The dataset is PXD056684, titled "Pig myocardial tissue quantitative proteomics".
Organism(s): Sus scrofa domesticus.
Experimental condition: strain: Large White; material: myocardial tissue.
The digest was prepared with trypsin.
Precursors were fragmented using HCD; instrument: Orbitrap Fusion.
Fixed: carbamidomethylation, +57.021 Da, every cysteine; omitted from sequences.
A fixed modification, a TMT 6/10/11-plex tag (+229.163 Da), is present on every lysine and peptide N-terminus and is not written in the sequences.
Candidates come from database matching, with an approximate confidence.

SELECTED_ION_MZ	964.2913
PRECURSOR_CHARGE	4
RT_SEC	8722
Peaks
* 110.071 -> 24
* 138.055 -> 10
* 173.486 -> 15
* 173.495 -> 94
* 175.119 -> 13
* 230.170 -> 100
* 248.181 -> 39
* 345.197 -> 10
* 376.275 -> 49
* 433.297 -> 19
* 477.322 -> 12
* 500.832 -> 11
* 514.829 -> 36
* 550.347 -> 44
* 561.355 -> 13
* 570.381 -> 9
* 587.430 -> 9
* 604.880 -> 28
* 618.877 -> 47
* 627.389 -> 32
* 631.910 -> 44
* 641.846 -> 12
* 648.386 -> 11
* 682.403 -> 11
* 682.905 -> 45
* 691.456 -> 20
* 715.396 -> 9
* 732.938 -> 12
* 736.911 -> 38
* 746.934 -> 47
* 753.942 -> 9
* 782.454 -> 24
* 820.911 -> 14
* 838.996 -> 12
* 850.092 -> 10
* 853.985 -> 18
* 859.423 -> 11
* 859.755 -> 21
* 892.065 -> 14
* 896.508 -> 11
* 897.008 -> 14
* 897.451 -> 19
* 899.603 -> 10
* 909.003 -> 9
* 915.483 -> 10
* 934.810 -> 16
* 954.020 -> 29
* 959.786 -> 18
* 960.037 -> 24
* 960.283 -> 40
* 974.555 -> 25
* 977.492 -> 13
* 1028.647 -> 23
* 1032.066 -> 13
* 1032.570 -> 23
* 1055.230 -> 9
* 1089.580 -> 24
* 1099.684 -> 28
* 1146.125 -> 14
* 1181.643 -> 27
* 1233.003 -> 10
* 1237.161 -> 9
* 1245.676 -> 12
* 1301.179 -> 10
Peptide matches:
  KALQEAHQQALDDLQAEEDKVN[Deamidated]TLTK 0.90
Formula: C156[13C]16H285N39[15N]4O55 | Explained intensity: 64% | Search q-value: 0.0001 | Precursor neutral mass: 3853.136 Da | Order not shown by the fragments: A2-Q4, L14-Q15, A16-E17, E18-D19, K20-N22, T23-L24
Peaks accounted for:
  110.071 immonium H
  230.170 whole tag
  376.275 y(1)
  477.322 y(2)
  514.829 b(5)^2
  550.347 b(6)^2
  587.430 b(1)
  618.877 b(7)^2
  631.910 y(7)^2
  682.905 b(8)^2
  691.456 y(4)
  746.934 b(9)^2
  753.942 y(9)^2
  782.454 b(10)^2
  838.996 b(11)^2
  853.985 y(11)^2
  896.508 b(12)^2
  897.008 b(12)^2+i
  899.603 b(4)
  909.003 y(12)-H2O^2
  954.020 b(13)^2
  959.786 prec-H2O^4
  960.037 prec-NH3^4
  960.283 prec-NH3^4+i
  974.555 y(13)^2
  1028.647 b(5)
  1032.066 y(14)^2
  1032.570 y(14)^2+i
  1055.230 b(22)^3
  1089.580 y(15)^2
  1099.684 b(6)
  1146.125 y(16)^2
  1181.643 y(17)^2
  1237.161 y(18)-NH3^2
  1245.676 y(18)^2
  1301.179 y(19)-NH3^2